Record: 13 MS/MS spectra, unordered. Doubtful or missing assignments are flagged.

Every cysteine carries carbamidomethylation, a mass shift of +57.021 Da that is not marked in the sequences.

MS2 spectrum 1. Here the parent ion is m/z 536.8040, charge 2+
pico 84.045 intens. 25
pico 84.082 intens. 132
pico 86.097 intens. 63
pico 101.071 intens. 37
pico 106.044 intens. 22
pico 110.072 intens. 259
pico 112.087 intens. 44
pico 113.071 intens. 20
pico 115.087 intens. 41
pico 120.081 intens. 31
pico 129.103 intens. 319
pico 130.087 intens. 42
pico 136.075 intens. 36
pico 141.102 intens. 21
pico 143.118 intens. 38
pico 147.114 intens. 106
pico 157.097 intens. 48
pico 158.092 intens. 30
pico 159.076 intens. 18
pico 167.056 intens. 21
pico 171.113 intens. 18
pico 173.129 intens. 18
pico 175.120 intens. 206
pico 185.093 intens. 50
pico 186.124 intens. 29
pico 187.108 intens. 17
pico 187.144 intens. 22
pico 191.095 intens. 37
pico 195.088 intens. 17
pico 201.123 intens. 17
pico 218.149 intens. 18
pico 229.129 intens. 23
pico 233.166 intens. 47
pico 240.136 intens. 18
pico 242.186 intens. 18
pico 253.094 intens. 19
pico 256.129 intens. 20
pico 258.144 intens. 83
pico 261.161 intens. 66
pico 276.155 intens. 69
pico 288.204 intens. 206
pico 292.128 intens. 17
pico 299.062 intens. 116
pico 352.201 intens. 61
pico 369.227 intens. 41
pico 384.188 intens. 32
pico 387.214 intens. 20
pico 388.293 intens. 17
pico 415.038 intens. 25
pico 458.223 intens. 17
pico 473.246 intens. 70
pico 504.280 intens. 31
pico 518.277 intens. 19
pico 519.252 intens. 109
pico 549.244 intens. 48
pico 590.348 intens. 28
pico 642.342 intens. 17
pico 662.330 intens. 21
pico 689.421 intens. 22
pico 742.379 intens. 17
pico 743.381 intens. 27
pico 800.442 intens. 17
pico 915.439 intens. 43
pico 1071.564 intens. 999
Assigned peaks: 147.114: y1; 388.293: y3; 590.348: y5; 689.421: y6; 185.093: b2; 256.129: b3; 384.188: b4; 129.103: y1-18; 130.087: y1-17; 800.442: y7-17; 157.097: a2; 84.045: imm. Q-17; 84.082: imm. K-17; 86.097: imm. L/I; 101.071: imm. Q
Candidate: (+26)-TGAQVSDIKK (35%); or anything else (65%)

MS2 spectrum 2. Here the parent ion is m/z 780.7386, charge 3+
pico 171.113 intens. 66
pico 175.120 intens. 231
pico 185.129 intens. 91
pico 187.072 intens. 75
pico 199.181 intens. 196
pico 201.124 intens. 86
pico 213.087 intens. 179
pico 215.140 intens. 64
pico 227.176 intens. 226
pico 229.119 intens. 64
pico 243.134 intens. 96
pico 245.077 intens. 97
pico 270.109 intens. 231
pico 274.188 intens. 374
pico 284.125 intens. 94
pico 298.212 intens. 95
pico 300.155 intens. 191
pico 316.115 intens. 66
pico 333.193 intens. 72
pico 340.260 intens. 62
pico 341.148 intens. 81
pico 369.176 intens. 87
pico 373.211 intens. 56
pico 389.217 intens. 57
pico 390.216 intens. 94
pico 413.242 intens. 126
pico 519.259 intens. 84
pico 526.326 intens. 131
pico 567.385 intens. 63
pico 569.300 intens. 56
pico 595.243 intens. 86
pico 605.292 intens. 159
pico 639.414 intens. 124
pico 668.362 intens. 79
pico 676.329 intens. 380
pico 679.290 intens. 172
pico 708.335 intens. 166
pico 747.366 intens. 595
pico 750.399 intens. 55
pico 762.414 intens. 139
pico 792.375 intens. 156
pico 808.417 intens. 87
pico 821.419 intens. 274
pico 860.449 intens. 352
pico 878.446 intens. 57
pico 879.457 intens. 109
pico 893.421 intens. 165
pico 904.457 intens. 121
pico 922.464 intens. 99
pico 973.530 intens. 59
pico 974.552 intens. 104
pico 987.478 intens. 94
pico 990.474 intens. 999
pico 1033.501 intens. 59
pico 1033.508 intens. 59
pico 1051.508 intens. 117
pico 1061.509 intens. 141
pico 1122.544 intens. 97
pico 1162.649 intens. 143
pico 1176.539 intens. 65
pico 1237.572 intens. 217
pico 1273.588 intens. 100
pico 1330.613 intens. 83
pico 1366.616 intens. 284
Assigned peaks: 333.193: y2; 390.216: y3; 519.259: y4; 679.290: y5; 792.375: y6; 893.421: y7; 990.474: y8; 1061.509: y9; 1176.539: y10; 1273.588: y11; 1330.613: y12; 227.176: b2; 340.260: b3; 526.326: b5; 639.414: b6; 199.181: a2; 270.109: internal-GPD; 284.125: internal-PDA; 298.212: internal-LLA; 300.155: internal-LAD; 341.148: internal-AGPD; 413.242: internal-LLAD
Candidate: LLLADLLEGAGPDAPTLCEGWK selected as M+1 (99%)
Modified residues: only the fixed ones
Elemental formula: C105H167N25O33S
Calculated monoisotopic mass: 2338.1879 Da
Cleavages seen: 15 of 21

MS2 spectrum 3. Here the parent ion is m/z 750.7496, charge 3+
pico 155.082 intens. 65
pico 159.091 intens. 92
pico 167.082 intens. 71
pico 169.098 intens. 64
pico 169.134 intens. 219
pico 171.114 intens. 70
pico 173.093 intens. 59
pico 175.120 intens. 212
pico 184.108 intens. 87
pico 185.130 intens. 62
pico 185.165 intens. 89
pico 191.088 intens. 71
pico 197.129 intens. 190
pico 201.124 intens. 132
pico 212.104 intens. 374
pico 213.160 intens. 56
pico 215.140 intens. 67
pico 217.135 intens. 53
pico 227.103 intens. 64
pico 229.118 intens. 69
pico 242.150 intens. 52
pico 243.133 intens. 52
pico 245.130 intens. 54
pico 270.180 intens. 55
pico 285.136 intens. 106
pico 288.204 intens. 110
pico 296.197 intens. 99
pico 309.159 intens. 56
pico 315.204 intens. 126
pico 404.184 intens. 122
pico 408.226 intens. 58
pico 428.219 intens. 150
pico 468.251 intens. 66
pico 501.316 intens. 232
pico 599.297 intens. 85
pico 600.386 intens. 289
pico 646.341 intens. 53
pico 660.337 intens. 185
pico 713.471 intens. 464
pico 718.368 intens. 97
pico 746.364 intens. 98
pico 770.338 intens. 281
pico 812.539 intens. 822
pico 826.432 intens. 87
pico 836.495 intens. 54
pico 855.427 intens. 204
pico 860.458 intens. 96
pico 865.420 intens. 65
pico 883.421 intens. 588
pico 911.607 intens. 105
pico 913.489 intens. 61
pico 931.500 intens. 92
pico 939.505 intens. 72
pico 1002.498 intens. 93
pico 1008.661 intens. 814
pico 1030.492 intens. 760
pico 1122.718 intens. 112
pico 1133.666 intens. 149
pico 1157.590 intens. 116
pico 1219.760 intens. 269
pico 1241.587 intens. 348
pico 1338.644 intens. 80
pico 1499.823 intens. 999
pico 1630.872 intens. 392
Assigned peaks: 175.120: y1; 501.316: y5; 600.386: y6; 713.471: y7; 812.539: y8; 911.607: y9; 1008.661: y10; 1219.760: y12; 285.136: b2; 770.338: b7; 883.421: b8; 1030.492: b9; 1241.587: b11; 1338.644: b12; 404.184: b3-18; 865.420: b8-18; 855.427: a8; 1002.498: a9; 169.134: internal-PV-28; 171.114: internal-GL; 184.108: internal-PN-28; 185.130: internal-AL; 185.165: internal-VL-28; 197.129: internal-PV; 212.104: internal-PN; 213.160: internal-VL; 217.135: internal-FP-28; 242.150: internal-VAA; 245.130: internal-FP; 296.197: internal-PVV; 309.159: internal-PNP; 408.226: internal-PNPV
Candidate: HFHSFGGLFPNPVVLVAALAR selected as M+1 (99%)
Modified residues: none
Elemental formula: C108H161N29O24
Calculated monoisotopic mass: 2248.2269 Da
Cleavages seen: 11 of 20

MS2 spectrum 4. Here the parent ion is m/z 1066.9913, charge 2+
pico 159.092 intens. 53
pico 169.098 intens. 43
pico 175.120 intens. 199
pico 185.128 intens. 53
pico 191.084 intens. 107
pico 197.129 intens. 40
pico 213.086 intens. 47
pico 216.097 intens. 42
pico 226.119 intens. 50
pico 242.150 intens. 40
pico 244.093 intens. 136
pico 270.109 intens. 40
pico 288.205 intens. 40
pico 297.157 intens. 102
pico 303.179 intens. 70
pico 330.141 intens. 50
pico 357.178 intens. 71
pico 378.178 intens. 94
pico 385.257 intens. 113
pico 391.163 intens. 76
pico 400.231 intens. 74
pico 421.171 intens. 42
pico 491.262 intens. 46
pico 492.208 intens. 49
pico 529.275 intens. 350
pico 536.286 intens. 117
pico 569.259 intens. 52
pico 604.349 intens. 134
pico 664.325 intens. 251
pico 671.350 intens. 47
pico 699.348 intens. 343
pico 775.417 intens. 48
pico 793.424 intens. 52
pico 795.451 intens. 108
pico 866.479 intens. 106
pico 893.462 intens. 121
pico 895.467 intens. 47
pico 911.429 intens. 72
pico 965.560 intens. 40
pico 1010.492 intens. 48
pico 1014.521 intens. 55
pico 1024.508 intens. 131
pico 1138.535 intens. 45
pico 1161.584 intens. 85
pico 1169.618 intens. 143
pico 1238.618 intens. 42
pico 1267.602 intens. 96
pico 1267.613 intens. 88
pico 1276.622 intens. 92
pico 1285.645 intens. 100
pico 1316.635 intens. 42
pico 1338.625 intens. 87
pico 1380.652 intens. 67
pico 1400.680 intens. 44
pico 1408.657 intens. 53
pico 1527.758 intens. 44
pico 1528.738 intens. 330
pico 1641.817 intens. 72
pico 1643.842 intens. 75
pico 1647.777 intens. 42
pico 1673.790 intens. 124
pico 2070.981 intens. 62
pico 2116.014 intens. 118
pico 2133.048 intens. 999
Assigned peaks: 536.286: b5; 699.348: b6; 911.429: b8; 1024.508: b9; 1138.535: b10; 1267.602: b11; 1338.625: b12; 357.178: y3-18; 1408.657: b13-17; 671.350: a6
Candidate: VLHDAYPDLNEASAFDQID (90%)
Modified residues: none
Elemental formula: C94H137N23O34
Calculated monoisotopic mass: 2131.9698 Da
Cleavages seen: 7 of 18

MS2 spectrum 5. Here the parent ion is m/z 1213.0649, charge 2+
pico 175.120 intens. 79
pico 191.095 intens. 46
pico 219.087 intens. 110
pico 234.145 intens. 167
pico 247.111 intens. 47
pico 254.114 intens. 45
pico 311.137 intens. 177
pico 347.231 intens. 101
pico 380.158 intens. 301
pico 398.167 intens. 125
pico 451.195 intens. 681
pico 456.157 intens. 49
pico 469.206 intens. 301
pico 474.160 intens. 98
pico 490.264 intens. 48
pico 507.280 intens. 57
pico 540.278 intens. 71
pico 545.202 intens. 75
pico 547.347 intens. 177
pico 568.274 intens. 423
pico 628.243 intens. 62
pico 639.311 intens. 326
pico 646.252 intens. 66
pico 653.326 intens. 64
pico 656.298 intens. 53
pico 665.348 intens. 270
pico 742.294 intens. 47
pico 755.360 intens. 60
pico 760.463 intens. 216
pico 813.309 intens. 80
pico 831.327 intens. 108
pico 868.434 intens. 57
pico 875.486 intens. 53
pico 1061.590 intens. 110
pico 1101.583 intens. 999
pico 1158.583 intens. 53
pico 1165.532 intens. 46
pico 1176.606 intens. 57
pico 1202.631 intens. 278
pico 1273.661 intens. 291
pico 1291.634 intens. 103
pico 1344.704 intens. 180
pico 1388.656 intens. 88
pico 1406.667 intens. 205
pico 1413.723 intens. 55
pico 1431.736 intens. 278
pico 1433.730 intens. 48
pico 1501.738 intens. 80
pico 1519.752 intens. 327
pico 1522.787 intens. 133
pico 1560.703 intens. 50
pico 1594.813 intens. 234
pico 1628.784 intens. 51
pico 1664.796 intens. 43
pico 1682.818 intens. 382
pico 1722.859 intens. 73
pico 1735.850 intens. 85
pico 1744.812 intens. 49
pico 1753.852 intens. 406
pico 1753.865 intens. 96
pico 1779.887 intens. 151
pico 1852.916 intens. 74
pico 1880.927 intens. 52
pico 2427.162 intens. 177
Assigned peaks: 234.145: y2; 347.231: y3; 547.347: y5; 760.463: y8; 875.486: y9; 1101.583: y11; 1202.631: y12; 1273.661: y13; 1344.704: y14; 1431.736: y15; 1594.813: y16; 1722.859: y18; 1779.887: y19; 1880.927: y20; 474.160: b4; 545.202: b5; 646.252: b6; 831.327: b9; 1413.723: y15-18; 456.157: b4-18; 628.243: b6-18; 813.309: b9-18
Candidate: N(deam)GWDATGGAYSAATPEDGGVTVLSK (95%)
Modified residues: deamidation on N1
Elemental formula: C104H157N27O40
Calculated monoisotopic mass: 2424.1081 Da
Cleavages seen: 15 of 24

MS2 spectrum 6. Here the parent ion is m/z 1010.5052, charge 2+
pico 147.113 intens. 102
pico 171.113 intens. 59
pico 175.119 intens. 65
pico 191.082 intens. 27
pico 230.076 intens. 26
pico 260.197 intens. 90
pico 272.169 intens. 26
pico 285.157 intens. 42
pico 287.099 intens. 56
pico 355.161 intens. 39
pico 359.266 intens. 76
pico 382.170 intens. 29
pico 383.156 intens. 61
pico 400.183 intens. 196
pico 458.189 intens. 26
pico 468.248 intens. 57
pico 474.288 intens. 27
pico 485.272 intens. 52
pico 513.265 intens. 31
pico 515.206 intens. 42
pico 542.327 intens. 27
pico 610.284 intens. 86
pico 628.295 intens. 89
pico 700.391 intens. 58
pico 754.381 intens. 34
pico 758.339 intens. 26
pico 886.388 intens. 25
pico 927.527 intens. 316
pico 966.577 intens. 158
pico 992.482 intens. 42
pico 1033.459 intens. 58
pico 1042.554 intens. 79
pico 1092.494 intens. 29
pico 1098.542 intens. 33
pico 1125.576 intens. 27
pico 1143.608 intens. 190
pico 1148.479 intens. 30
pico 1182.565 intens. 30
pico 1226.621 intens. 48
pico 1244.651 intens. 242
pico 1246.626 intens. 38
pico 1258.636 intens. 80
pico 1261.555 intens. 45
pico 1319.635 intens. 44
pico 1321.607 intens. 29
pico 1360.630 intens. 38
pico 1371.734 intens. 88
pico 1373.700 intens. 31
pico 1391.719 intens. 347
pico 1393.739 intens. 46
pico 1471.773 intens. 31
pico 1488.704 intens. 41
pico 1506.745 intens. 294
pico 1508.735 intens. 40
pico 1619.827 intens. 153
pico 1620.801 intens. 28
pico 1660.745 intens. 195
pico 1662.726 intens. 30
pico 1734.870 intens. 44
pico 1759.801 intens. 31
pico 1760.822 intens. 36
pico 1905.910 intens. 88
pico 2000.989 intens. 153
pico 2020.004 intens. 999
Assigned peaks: 147.113: y1; 260.197: y2; 359.266: y3; 474.288: y4; 700.391: y6; 927.527: y8; 1042.554: y9; 1143.608: y10; 1244.651: y11; 1391.719: y12; 1506.745: y13; 1619.827: y14; 1734.870: y15; 1905.910: y17; 171.113: b2; 285.157: b3; 400.183: b4; 513.265: b5; 628.295: b6; 1092.494: b10; 1319.635: b12; 1660.745: b15; 1759.801: b16; 1373.700: y12-18; 382.170: b4-18; 383.156: b4-17; 610.284: b6-18; 758.339: b7-17; 485.272: a5; 230.076: internal-ND; 287.099: internal-GND; 458.189: internal-NDLD
Candidate: LGNDLDFTTDARPEDVLK selected as M+1 (99%)
Modified residues: none
Elemental formula: C87H139N23O32
Calculated monoisotopic mass: 2017.9956 Da
Cleavages seen: 15 of 17

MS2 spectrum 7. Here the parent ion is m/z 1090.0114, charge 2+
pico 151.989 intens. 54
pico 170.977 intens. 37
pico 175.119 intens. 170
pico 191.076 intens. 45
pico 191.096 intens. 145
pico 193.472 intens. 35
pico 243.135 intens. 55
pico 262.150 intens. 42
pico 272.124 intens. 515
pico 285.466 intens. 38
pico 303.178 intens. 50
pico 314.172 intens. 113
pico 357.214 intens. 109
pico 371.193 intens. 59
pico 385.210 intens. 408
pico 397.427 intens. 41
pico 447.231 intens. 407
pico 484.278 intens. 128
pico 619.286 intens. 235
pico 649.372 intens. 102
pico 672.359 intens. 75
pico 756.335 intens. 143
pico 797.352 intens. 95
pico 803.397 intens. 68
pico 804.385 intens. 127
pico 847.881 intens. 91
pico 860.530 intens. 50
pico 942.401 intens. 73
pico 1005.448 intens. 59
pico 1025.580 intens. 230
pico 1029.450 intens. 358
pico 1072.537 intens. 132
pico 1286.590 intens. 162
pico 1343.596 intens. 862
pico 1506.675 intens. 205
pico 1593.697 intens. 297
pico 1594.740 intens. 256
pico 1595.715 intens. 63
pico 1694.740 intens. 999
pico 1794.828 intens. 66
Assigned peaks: 175.119: y1; 262.150: y2; 447.231: y4; 619.286: y6; 756.335: y7; 942.401: y9; 1029.450: y10; 1286.590: y13; 1343.596: y14; 1506.675: y15; 1593.697: y16; 797.352: y16(2+); 1694.740: y17; 847.881: y17(2+); 272.124: b3; 385.210: b4; 484.278: b5; 672.359: b7; 357.214: a4; 243.135: internal-EL; 314.172: internal-AEL
Candidate: AAELVTSYGGSLSGEHGDGQSR selected as M+1 (99%)
Modified residues: none
Elemental formula: C89H140N28O36
Calculated monoisotopic mass: 2176.9985 Da
Cleavages seen: 14 of 21

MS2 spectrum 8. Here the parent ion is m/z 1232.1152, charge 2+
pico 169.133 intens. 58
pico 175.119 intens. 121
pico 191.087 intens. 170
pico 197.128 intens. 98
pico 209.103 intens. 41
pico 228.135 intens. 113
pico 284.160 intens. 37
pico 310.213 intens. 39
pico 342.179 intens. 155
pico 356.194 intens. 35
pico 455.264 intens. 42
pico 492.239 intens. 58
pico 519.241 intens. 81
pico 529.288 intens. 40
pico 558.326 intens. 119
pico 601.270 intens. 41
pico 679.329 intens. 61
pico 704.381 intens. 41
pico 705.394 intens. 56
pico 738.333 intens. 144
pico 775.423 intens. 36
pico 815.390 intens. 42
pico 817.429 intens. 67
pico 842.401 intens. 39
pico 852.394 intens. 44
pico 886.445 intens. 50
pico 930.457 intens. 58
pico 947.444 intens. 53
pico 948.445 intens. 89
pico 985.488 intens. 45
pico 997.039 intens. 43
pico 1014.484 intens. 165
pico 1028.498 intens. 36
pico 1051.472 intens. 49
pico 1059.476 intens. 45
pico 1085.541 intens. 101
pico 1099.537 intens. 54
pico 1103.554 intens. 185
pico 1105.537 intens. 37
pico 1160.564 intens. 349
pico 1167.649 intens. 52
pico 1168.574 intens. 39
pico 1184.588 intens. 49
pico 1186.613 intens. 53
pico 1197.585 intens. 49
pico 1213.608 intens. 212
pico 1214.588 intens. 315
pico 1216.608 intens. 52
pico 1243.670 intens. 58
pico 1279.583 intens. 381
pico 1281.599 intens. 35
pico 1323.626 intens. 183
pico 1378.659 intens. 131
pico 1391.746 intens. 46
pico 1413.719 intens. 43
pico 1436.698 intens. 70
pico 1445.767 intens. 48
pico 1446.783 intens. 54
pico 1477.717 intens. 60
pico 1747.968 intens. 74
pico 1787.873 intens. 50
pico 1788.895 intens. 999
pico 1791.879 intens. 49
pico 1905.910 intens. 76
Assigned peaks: 601.270: y5; 738.333: y6; 1279.583: y11; 1378.659: y12; 1477.717: y13; 228.135: b2; 342.179: b3; 455.264: b4; 815.390: b8; 985.488: b10; 1413.719: y13-64
Candidate: VQNIASDSAVVVPAEMIHYGM(ox)SK selected as M+1 (90%)
Modified residues: oxidation on M21
Elemental formula: C106H172N28O35S2
Calculated monoisotopic mass: 2461.1981 Da
Cleavages seen: 9 of 22

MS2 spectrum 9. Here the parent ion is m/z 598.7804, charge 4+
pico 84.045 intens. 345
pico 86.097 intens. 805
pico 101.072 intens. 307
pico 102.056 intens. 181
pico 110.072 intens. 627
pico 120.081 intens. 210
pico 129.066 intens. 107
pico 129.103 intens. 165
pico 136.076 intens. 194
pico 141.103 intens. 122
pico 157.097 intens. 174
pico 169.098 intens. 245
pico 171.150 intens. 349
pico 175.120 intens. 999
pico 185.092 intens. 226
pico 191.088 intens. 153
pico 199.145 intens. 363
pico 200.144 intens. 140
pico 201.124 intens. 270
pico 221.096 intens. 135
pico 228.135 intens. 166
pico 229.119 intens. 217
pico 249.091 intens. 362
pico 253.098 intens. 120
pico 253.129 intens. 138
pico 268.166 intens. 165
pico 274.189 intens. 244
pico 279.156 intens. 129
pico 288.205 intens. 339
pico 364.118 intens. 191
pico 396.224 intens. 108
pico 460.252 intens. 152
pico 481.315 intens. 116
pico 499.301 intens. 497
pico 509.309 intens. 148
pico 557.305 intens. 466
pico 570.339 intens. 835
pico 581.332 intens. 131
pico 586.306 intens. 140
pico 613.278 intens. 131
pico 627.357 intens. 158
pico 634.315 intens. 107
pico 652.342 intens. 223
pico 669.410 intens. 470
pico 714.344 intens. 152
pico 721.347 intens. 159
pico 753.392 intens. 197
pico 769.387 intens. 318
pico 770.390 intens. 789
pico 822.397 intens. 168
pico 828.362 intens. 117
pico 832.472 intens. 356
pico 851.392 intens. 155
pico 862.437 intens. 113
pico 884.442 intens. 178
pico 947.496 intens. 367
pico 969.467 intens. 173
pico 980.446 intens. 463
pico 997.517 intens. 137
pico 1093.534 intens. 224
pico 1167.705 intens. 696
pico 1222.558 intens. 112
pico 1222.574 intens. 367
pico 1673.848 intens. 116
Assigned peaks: 175.120: y1; 460.252: y4; 557.305: y5; 279.156: y5(2+); 714.344: b6; 980.446: b8; 1093.534: b9; 1222.574: b10; 268.166: internal-PAV; 396.224: internal-QPAV; 84.045: imm. E-18; 86.097: imm. L/I; 101.072: imm. Q; 102.056: imm. E; 110.072: imm. H
Candidate: LRAEEDHELEPSGEDQPAVDR (90%)
Modified residues: none
Elemental formula: C98H154N30O40
Calculated monoisotopic mass: 2391.0939 Da
Cleavages seen: 7 of 20

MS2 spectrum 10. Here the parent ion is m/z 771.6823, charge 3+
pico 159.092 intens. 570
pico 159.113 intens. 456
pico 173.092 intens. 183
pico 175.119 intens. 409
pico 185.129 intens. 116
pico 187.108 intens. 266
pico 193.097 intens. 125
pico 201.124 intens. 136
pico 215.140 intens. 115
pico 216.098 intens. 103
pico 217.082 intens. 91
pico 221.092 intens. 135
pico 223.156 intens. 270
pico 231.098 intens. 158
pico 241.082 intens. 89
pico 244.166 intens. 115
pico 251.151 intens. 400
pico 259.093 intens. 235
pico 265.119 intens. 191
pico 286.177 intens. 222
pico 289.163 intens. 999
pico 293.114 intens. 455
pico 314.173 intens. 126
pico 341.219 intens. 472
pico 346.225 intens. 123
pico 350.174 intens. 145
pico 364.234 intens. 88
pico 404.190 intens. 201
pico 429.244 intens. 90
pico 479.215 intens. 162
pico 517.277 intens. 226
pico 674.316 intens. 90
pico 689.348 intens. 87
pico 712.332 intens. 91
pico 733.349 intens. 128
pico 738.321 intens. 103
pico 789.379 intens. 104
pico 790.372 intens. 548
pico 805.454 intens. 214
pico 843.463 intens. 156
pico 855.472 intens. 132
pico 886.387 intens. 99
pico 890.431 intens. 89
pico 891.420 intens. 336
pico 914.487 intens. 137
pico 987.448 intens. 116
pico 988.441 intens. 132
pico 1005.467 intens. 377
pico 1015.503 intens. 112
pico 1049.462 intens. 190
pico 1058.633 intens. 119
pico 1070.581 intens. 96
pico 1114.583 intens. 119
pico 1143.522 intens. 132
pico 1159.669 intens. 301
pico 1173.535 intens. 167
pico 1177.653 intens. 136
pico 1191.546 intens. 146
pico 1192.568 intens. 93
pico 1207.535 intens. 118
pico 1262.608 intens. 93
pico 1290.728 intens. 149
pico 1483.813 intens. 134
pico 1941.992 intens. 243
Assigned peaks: 175.119: y1; 289.163: y2; 404.190: y3; 517.277: y4; 733.349: y6; 790.372: y7; 891.420: y8; 1005.467: y9; 1191.546: y10; 187.108: b2; 350.174: b3; 479.215: b4; 987.448: y9-18; 988.441: y9-17; 1173.535: y10-18; 159.113: a2; 216.098: internal-NT; 217.082: internal-SE; 265.119: internal-YE-28; 293.114: internal-YE; 159.092: imm. W
Candidate: SVYEIDSEAGAWNTGSELN(deam)NR (95%)
Modified residues: deamidation on N19
Elemental formula: C97H145N27O39
Calculated monoisotopic mass: 2312.0193 Da
Cleavages seen: 12 of 20

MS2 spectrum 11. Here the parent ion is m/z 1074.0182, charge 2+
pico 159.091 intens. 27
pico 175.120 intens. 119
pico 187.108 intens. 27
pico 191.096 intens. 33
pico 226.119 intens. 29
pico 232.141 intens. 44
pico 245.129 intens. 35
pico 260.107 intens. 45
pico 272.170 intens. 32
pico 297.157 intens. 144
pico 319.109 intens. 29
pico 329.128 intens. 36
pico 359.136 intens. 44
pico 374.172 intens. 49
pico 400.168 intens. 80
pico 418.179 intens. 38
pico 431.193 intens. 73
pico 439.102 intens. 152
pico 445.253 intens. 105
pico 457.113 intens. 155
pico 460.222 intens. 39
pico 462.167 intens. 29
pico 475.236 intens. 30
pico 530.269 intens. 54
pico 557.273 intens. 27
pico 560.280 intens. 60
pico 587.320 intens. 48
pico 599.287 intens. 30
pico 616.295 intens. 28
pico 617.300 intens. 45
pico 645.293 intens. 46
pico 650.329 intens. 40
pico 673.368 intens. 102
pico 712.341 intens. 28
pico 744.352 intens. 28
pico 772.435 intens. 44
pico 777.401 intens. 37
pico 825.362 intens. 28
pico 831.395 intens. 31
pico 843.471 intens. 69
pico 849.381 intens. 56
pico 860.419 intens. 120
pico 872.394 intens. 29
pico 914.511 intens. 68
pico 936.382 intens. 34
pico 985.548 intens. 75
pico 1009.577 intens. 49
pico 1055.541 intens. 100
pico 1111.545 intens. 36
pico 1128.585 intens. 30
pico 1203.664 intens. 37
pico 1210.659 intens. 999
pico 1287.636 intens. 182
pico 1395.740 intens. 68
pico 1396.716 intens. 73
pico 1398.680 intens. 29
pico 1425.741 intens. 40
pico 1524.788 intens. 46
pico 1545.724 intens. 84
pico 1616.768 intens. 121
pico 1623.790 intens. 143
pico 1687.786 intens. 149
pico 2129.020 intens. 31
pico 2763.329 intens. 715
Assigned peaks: 175.120: y1; 232.141: y2; 445.253: y4; 560.280: y5; 673.368: y6; 772.435: y7; 843.471: y8; 914.511: y9; 985.548: y10; 1210.659: y13; 1395.740: y15; 1524.788: y16; 475.236: b5; 936.382: b9; 872.394: b9-64; 226.119: internal-PGA; 297.157: internal-PGAA; 462.167: internal-GQM(ox)E
Candidate: AAFGQM(ox)EGQPGAAAAVLDNVGR selected as M+1 (99%)
Modified residues: oxidation on M6
Elemental formula: C90H144N28O31S
Calculated monoisotopic mass: 2145.0273 Da
Cleavages seen: 13 of 21

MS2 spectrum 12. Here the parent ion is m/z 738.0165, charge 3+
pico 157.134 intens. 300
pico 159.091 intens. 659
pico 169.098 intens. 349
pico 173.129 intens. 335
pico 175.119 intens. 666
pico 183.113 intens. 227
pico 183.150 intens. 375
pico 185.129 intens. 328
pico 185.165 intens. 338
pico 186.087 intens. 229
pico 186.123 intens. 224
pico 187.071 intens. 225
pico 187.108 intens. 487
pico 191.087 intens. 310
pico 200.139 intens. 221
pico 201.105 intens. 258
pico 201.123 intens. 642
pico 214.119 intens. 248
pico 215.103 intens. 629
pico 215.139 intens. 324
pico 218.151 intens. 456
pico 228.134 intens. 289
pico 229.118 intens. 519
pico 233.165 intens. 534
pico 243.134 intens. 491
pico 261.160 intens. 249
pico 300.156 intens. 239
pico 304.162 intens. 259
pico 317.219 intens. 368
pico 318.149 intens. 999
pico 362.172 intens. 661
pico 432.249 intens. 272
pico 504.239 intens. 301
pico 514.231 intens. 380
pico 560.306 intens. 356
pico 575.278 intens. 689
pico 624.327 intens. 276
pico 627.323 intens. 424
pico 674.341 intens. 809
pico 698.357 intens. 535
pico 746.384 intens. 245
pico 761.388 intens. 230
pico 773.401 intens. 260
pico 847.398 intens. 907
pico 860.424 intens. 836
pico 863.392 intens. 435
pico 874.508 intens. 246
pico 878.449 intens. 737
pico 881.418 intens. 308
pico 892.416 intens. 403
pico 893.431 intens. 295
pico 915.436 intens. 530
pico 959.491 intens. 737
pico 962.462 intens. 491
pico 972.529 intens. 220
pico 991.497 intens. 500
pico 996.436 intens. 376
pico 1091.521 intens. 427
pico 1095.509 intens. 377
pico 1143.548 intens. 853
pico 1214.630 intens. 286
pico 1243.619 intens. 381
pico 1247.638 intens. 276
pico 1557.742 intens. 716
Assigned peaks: 175.119: y1; 892.416: y7; 300.156: b3; 996.436: b9; 159.091: imm. W
Candidate: (+26)-TATNWHAGMPRAVM(ox)ENIDR (35%); or anything else (65%)

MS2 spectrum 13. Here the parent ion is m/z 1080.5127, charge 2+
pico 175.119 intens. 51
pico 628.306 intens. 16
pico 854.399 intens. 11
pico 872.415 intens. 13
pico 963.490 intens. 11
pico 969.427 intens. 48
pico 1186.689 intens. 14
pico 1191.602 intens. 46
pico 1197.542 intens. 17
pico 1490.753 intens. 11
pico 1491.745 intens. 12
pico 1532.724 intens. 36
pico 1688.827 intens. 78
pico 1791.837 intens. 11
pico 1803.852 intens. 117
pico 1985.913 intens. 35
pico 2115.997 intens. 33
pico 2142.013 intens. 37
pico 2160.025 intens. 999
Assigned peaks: 175.119: y1; 963.490: y8; 1191.602: y10; 1532.724: y13; 1688.827: y14; 1803.852: y15; 628.306: b6; 854.399: b8; 969.427: b9; 1197.542: b11; 1985.913: b18; 2160.025: precursor
Candidate: AAVDDRPEDVEWITTATDR (90%)
Modified residues: none
Elemental formula: C91H142N26O35
Calculated monoisotopic mass: 2159.0131 Da
Cleavages seen: 7 of 18

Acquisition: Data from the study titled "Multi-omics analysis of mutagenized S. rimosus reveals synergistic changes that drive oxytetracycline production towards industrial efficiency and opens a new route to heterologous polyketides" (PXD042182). The sample analysed here came from Streptomyces rimosus subsp. rimosus. Peptides were generated by digestion with trypsin. What were the spectra measured on? Q Exactive HF. Where isotope peaks gave a fragment's charge, it was converted to its singly charged m/z.